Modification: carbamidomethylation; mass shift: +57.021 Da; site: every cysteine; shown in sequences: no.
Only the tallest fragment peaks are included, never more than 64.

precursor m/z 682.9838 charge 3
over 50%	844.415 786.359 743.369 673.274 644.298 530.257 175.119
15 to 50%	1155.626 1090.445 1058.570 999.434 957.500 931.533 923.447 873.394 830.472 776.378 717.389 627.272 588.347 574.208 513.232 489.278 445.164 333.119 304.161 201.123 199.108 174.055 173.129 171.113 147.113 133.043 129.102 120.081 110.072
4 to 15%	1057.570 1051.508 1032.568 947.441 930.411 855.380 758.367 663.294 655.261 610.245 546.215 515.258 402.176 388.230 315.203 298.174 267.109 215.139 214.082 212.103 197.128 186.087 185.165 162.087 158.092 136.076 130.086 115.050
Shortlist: {"CFHEVISGCLTVNPEER": "firm"}
Molecular formula: C86H135N25O29S2
Calculated monoisotopic mass: 2045.9299 Da
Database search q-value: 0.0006
Fragment annotation:
* 175.12 = y1
* 304.16 = y2
* 530.26 = y4
* 644.30 = y5
* 743.37 = y6
* 844.42 = y7
* 957.50 = y8
* 445.16 = b3
* 574.21 = b4
* 673.27 = b5
* 786.36 = b6
* 873.39 = b7
* 930.41 = b8
* 1090.45 = b9
* 158.09 = y1-17
* 513.23 = y4-17
* 627.27 = y5-17
* 214.08 = b3-18^2+
* 655.26 = b5-18
* 855.38 = b7-18
* 133.04 = a1
* 546.22 = a4
* 758.37 = a6
* 173.13 = IS-28 internal
* 197.13 = LT-18 internal
* 201.12 = IS internal
* 212.10 = NP internal
* 215.14 = LT internal
* 267.11 = HE internal
* 110.07 = imm. H
* 120.08 = imm. F

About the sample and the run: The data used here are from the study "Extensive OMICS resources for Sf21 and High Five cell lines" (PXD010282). The study covers Spodoptera frugiperda and Trichoplusia ni. Sample details: strain: Sf21; material: cells; extract: tryptic peptides, high pH reversed-phase prefractionated; method: MaxQuant Andromeda peak list, HCD FTMS. Peptides were produced with trypsin as the protease. Peaks come from MaxQuant's processed lists, in which most multiply charged fragments are given as 1+.